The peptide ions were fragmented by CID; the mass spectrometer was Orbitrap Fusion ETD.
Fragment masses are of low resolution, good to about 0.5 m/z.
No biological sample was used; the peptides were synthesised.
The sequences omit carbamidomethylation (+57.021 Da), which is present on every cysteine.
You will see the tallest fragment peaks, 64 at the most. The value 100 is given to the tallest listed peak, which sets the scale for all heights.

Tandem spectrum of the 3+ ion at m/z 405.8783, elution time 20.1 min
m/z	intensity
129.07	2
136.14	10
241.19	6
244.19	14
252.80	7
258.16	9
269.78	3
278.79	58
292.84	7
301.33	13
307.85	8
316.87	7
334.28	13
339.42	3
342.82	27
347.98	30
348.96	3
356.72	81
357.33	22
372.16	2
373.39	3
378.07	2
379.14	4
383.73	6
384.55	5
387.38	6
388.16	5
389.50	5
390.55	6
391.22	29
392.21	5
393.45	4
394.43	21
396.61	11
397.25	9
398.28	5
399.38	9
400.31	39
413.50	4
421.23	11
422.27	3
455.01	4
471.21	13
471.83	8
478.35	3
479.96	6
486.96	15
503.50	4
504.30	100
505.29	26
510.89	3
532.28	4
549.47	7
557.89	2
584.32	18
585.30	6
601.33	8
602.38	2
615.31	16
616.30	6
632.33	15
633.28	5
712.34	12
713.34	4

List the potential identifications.
TRYYQIM[Oxidation]PK, very high

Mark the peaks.
* 129.07 = y1-H2O+
* 136.14 = Imm-Y
* 241.19 = b2-NH3+
* 244.19 = y2+
* 252.80 = y4++
* 258.16 = b2+
* 316.87 = y5++
* 347.98 = b5-H2O++
* 356.72 = b5++
* 391.22 = y3+
* 392.21 = y3+ isotope
* 421.23 = b3+
* 422.27 = b3+ isotope
* 486.96 = b7++
* 504.30 = y4+
* 505.29 = y4+ isotope
* 557.89 = y8++
* 584.32 = b4+
* 585.30 = b4+ isotope
* 615.31 = y5-NH3+
* 616.30 = y5-NH3+ isotope
* 632.33 = y5+
* 633.28 = y5+ isotope
* 712.34 = b5+
* 713.34 = b5+ isotope

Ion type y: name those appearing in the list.
y2, y3, y4, y5 and y8.

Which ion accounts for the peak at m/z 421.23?
m/z 421.23, ion b3+, the first 3 residues (TRY), charge 1+.

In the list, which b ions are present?
b2, b3, b4, b5 and b7.